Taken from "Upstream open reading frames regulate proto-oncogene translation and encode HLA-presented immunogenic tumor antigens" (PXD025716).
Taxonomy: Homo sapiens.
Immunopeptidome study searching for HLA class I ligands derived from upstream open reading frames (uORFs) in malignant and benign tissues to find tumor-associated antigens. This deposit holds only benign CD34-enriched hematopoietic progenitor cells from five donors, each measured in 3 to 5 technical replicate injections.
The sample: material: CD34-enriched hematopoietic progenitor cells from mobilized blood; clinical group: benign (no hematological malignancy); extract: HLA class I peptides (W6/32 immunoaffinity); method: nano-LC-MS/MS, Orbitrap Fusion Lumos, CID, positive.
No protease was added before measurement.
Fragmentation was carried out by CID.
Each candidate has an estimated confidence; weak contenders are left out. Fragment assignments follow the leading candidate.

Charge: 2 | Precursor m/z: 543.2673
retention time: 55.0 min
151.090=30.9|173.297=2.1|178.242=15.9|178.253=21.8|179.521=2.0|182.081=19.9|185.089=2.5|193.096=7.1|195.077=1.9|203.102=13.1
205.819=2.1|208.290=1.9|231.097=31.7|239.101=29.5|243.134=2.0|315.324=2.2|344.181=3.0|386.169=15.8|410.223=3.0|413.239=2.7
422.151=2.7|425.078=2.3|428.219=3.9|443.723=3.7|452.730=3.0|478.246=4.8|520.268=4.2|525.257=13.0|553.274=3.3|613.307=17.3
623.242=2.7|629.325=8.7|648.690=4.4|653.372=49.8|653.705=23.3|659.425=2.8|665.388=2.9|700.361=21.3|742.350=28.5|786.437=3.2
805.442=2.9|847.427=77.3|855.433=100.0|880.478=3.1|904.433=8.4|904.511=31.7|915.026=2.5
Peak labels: 182.081 -> y(1), 203.102 -> a(2), 231.097 -> b(2), 239.101 -> y(2), 243.134 -> int. EL, 344.181 -> b(3), 386.169 -> y(3), 428.219 -> y(7)++, 443.723 -> b(8)-H2O++, 452.730 -> b(8)++, 613.307 -> y(5), 629.325 -> b(5), 700.361 -> b(6), 742.350 -> y(6), 847.427 -> b(7), 855.433 -> y(7)
Top candidate: TELERAFGY
Est. probability: 99%
Theoretical neutral mass: 1084.5189 Da | Precursor error: +1.0 ppm | Backbone bonds with an ion: 7 of 8 | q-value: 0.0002 | Protein match: Serine/arginine-rich splicing factor 3 (SRSF3, P84103) | Protein positions: 24-32 | Precursor neutral mass: 1084.520 Da